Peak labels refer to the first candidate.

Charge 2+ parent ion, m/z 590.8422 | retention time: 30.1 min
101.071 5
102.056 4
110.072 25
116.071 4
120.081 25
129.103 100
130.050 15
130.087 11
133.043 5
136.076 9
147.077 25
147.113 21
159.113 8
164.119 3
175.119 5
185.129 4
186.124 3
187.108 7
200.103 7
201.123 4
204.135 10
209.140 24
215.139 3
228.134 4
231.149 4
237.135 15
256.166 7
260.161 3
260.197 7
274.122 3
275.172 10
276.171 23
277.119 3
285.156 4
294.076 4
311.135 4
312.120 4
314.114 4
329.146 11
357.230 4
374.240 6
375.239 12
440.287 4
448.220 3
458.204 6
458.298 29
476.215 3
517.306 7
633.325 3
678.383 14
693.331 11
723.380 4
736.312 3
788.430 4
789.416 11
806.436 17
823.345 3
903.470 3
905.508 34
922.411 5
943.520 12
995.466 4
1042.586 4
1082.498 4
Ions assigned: 101.07 = imm(Q), 120.08 = imm(F), 129.10 = y1-18, 130.09 = y1-17, 136.08 = imm(Y), 147.11 = y1, 260.20 = y2, 276.17 = b2, 285.16 = internal VQG, 357.23 = b3-18, 375.24 = b3, 440.29 = y4-18, 448.22 = internal VQGY, 458.30 = y4, 517.31 = y9^2+, 678.38 = y6, 723.38 = b6, 788.43 = y7-18, 789.42 = y7-17, 806.44 = y7, 903.47 = b8-18, 905.51 = y8
Candidates:
#1 FKVQGYPTIK (99%)
Modifications: none | Error: +3.9 ppm | Cleavages seen: 7 of 9 | Source protein: Protein disulfide-isomerase (LOC116295368, A0A6P8I2E5)
Another precursor seems to contribute: HVGDLGNIVAGK, 2+, precursor 590.33. Ions: 204.14 = y2, 237.14 = b2, 275.17 = y3, 374.24 = y4, 693.33 = b7, 943.52 = y10, 1042.59 = y11

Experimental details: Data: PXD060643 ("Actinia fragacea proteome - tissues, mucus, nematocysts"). Derived from Actinia fragacea. Sample conditions: extract: SDT buffer protein extract, trypsin digest. The proteins underwent trypsin digestion. The mass spectrometer used was Q Exactive HF, with HCD as the fragmentation method.